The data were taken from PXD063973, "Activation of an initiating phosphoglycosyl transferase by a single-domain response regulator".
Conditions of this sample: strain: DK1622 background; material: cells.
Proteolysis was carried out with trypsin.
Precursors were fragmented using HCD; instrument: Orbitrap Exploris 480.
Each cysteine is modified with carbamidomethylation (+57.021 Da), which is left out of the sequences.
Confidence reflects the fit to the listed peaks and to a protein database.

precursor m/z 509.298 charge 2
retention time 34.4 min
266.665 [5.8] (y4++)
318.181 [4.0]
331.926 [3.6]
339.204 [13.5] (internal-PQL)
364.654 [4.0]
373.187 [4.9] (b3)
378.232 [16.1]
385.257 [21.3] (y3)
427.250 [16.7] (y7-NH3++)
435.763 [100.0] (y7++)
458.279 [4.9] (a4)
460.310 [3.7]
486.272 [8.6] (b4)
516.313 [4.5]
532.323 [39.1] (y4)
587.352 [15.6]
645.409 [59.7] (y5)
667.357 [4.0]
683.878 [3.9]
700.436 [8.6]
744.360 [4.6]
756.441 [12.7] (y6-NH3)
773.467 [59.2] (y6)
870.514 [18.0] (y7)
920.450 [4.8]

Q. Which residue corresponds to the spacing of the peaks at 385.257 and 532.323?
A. Gap 147.066: phenylalanine (F), residue mass 147.068.

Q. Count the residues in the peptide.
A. Peptide length = 8 residues.

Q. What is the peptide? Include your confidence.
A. FPQLFPLR (high, 99%)
Probably co-isolated: FGLLAVIER, charge 2, m/z 509.31; its peaks: 318.18 b3, 516.31 y4, 587.35 y5, 700.44 y6